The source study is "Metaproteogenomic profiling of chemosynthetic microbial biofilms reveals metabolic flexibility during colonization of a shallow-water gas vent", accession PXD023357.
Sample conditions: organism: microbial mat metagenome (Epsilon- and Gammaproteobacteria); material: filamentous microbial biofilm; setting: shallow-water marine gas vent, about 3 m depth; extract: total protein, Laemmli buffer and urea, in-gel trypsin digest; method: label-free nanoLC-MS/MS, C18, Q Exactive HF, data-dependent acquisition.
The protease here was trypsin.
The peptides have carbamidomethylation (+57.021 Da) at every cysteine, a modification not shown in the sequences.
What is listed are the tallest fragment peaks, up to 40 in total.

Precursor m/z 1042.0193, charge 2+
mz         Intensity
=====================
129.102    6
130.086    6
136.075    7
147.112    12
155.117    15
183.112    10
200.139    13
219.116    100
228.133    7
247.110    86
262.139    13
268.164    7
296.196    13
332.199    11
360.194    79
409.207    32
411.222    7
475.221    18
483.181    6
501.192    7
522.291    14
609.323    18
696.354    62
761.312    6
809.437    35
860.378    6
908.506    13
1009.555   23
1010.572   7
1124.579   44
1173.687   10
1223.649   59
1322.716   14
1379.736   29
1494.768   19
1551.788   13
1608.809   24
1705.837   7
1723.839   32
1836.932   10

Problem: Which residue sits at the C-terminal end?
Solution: K = lysine.

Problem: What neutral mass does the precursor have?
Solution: 2082.024 Da, from (m/z − 1.00728) × 2.

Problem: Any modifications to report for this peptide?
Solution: Yes, the peptide has oxidation on M1 and deamidation on N7.

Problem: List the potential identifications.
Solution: M(ox)VIDGGN(deam)GVVDTVISSIFDK (prob. 0.99)

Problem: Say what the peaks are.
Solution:
129.102  y1-H2O
130.086  y1-NH3
147.112  y1
183.112  b2-CH4SO
219.116  a2
247.110  b2
262.139  y2
296.196  b3-CH4SO
332.199  a3
360.194  b3
409.207  y3
411.222  b4-CH4SO
475.221  b4
522.291  y4
609.323  y5
696.354  y6
761.312  b8
809.437  y7
860.378  b9
908.506  y8
1009.555  y9
1124.579  y10
1223.649  y11
1322.716  y12
1379.736  y13
1494.768  y14
1551.788  y15
1608.809  y16
1705.837  y17-H2O
1723.839  y17
1836.932  y18

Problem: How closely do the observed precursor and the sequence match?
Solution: The error is +2.4 ppm, given a calculated m/z of 1042.0168.

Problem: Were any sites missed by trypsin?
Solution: It has none.

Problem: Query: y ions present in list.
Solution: y1, y2, y3, y4, y5, y6, y7, y8, y9, y10, y11, y12, y13, y14, y15, y16, y17 and y18.